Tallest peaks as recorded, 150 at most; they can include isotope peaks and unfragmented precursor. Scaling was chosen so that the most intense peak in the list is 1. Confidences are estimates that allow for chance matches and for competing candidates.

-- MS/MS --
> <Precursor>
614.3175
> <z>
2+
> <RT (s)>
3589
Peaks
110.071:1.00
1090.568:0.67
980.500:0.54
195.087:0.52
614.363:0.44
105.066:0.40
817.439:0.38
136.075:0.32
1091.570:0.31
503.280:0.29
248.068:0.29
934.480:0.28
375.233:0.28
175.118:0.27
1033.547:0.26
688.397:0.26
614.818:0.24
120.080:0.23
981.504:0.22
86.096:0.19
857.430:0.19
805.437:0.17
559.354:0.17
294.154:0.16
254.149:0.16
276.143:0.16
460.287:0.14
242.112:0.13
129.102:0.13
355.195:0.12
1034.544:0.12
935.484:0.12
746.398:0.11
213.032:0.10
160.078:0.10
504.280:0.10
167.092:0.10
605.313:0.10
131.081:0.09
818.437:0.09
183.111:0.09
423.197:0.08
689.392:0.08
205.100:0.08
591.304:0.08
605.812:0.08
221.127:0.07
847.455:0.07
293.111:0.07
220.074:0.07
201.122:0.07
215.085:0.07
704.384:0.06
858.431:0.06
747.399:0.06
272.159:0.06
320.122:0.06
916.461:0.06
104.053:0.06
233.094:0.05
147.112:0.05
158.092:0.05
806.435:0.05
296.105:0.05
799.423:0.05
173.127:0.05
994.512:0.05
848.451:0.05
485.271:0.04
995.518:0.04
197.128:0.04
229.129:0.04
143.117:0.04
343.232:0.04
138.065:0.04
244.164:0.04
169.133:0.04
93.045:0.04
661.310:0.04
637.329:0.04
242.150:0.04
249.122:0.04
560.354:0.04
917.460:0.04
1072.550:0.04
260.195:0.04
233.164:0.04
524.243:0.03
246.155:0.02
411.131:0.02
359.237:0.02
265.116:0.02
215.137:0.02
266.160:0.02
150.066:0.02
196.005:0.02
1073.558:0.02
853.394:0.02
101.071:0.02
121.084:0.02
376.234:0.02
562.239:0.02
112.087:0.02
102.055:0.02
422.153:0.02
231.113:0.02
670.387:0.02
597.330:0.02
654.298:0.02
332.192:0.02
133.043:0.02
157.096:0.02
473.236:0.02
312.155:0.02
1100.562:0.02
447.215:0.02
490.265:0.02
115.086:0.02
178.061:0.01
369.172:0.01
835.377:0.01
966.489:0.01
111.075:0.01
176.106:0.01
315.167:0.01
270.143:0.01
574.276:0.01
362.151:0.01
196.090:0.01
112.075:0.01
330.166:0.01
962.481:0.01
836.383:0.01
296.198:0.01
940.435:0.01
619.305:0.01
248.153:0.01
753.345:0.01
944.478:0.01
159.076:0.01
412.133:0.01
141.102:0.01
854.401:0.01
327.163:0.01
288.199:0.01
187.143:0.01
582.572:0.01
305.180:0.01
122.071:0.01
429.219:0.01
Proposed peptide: HGVETLTDSLR - 0.99
Matched intensity: 43%
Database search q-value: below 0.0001
Organism: Mytilus edulis
Neutral mass: 1226.620 Da
Residues whose order the peaks leave open: none
Peak identities:
ion	m/z
y1	175.118
y2	288.199
y3	375.233
y4	490.265
y5	591.304
y6	704.384
y7	805.437
y8	934.480
y9	1033.547
y10	1090.568
b2	195.087
b3	294.154
b4	423.197
b5	524.243
b6	637.329
b8	853.394
b9	940.435
y1-NH3	158.092
y4-NH3	473.236
y5-NH3	574.276
y8-H2O	916.461
y10-H2O	1072.550
b3-H2O	276.143
a2	167.092
a3	266.160
precursor-H2O++	605.313
int. GV-CO	129.102
int. GV	157.096
int. TL-CO	187.143
int. TL-H2O	197.128
int. TL	215.137
int. VET-H2O	312.155
int. VET	330.166
immonium L/I	86.096
immonium E	102.055
immonium H	110.071
immonium R-NH3	112.087
immonium H M+1	111.075
b2 M+1	196.090
y3 M+1	376.234
precursor-H2O++ M+1	605.812
y7 M+1	806.435
b8 M+1	854.401
y8-H2O M+1	917.460
y8 M+1	935.484
y9 M+1	1034.544
y10-H2O M+1	1073.558
y10 M+1	1091.570
Probable co-eluting peptide: ISAVPVVDDQGK/2 at m/z 614.33, with y1 147.112, b2 201.122, b3 272.159, y3 332.192, y4 447.215, y6 661.310, y8 857.430

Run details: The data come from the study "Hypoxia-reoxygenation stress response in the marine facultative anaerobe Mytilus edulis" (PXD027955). Species of origin: Mytilus edulis. Sample conditions: material: digestive gland mitochondria; extract: phosphoprotein enrichment; treatment: normoxic control. The proteins underwent trypsin digestion. Measured on Q Exactive.